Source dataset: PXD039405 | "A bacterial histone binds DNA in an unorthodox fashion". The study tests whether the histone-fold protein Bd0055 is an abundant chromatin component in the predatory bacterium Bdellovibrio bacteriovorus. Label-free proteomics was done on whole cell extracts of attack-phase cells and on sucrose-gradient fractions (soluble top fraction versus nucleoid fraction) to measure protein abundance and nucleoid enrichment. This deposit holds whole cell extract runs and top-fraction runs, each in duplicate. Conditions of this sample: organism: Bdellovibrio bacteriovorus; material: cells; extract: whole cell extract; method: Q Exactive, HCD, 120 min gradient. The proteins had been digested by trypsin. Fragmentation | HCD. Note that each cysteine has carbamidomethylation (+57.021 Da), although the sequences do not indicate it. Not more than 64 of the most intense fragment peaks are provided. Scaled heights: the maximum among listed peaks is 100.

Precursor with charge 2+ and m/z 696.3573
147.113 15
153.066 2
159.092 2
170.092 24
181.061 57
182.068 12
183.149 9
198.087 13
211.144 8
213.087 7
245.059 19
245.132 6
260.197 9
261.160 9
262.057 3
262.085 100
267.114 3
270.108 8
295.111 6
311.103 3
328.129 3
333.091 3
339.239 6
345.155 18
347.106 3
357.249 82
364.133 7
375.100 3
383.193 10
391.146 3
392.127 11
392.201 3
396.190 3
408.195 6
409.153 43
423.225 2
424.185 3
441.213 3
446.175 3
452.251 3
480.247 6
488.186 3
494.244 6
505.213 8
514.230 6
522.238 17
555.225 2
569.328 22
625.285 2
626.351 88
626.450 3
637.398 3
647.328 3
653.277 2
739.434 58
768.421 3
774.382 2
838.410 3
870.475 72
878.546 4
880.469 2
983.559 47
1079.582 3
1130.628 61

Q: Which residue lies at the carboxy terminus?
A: That is lysine (K).

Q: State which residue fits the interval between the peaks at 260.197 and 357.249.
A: Difference 97.052, in line with proline (P) (residue mass 97.053).

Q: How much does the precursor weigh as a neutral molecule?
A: Computed: 1390.700 Da. Method: (m/z − 1.00728) × 2.

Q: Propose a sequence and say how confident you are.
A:
#1 NM[Oxidation]FLMLGPDPLK 99%

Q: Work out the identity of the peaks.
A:
mz,ion
147.113,y(1)
260.197,y(2)
357.249,y(3)
569.328,y(5)
626.351,y(6)
739.434,y(7)
870.475,y(8)
983.559,y(9)
1130.628,y(10)
262.085,b(2)
409.153,b(3)
522.238,b(4)
653.277,b(5)
339.239,y(3)-H2O
198.087,b(2)-CH4SO
245.059,b(2)-NH3
345.155,b(3)-CH4SO
391.146,b(3)-H2O
392.127,b(3)-NH3
505.213,b(4)-NH3
494.244,a(4)
625.285,a(5)
183.149,internal PL-CO
211.144,internal PL
213.087,internal PD
245.132,internal LM
261.160,internal FL
267.114,internal M[Oxidation]F-CO
270.108,internal GPD
295.111,internal M[Oxidation]F
383.193,internal LGPD
392.201,internal FLM
408.195,internal M[Oxidation]FL
423.225,internal PDPL